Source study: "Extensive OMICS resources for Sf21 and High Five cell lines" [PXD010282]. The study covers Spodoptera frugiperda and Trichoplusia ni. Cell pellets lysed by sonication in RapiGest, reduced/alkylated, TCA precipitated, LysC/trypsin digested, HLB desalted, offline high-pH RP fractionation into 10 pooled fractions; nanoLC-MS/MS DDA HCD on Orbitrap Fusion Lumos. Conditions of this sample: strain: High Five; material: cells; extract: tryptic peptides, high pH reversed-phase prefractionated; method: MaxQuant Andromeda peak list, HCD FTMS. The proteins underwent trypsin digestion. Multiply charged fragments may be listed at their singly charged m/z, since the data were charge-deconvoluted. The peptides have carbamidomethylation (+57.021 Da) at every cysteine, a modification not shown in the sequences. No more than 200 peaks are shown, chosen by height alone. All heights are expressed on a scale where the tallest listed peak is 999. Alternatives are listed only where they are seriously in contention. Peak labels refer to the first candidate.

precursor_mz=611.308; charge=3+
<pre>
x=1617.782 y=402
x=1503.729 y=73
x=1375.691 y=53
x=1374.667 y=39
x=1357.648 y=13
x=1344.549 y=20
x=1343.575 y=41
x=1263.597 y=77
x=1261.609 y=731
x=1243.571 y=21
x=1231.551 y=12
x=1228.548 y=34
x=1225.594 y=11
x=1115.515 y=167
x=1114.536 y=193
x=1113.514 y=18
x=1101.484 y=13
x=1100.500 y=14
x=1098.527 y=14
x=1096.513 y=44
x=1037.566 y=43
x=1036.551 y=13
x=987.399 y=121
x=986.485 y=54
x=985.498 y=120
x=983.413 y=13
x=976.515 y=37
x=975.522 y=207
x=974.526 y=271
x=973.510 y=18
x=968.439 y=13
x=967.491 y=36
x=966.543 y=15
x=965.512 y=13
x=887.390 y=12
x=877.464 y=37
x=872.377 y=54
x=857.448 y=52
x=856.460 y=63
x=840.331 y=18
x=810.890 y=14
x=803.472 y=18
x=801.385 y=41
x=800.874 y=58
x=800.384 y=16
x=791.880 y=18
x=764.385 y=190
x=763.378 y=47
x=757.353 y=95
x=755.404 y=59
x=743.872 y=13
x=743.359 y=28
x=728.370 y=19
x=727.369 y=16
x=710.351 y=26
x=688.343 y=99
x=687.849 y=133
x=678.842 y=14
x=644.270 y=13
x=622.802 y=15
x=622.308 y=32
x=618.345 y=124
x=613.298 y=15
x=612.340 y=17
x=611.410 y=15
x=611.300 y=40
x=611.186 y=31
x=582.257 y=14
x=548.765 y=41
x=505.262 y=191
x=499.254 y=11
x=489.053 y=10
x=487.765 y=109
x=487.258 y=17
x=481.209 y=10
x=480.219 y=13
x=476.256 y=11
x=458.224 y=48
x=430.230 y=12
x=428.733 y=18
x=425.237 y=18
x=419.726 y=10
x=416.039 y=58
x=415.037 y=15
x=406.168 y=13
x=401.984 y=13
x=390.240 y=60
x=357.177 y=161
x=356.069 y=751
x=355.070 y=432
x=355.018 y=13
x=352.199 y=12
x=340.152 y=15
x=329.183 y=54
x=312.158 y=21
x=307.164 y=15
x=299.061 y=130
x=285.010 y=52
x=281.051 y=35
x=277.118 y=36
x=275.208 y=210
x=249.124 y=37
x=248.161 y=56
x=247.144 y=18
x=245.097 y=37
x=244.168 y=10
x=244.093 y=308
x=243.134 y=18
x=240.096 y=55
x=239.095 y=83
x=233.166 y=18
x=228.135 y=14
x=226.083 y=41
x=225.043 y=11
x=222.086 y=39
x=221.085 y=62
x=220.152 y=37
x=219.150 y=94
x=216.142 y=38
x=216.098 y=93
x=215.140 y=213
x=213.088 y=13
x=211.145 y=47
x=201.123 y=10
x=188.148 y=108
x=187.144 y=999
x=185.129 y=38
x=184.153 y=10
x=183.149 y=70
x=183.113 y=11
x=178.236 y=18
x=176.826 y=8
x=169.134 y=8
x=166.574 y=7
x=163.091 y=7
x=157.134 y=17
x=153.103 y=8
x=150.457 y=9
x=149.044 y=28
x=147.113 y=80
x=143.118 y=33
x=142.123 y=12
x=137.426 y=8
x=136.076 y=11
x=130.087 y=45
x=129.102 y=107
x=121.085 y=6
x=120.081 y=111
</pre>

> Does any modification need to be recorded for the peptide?
Yes, it bears deamidation on N12.

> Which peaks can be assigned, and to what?
mz,ion
147.113,y1 +K
275.208,y2 +K
390.240,y3 +D
505.262,y4 +N(deam)
618.345,y5 +L
755.404,y6 +H
856.460,y7 +T
428.733,y7 2+
985.498,y8 +E
1114.536,y9 +E
1261.609,y10 +F
687.849,y11 2+ +I
1503.729,y12 +E
1617.782,y13 +N
215.140,b2 +TL
329.183,b3 +N
458.224,b4 +E
129.102,y1-H2O
130.087,y1-NH3
487.258,y4-H2O
419.726,y7-H2O 2+
967.491,y8-H2O
1096.513,y9-H2O
548.765,y9-H2O 2+
622.308,y10-H2O 2+
622.802,y10-NH3 2+
1357.648,y11-NH3
678.842,y11-H2O 2+
743.359,y12-H2O 2+
800.384,y13-H2O 2+
800.874,y13-NH3 2+
312.158,b3-NH3
187.144,a2
430.230,a4
216.098,internal-NE-CO
226.083,internal-NE-H2O
228.135,internal-LN
243.134,internal-EI
244.093,internal-NE
249.124,internal-FE-CO
277.118,internal-FE
352.199,internal-THL
357.177,internal-LNE
120.081,F immonium
121.085,F immonium M+1
188.148,a2 M+1
216.142,b2 M+1
245.097,internal-NE M+1

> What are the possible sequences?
{"TLNEIFEETHLN(deam)DKK": "99%"}

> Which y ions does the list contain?
y1, y2, y3, y4, y5, y6, y7, y8, y9, y10, y11, y12 and y13.

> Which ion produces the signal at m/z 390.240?
m/z: 390.240 | Ion: y3 | Description: the last 3 residues (DKK), charge 1+

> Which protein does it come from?
Glutathione synthetase (LOC113494305, A0A7E5VJC9, Trichoplusia ni), residues 253 to 267.

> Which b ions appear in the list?
b2, b3 and b4.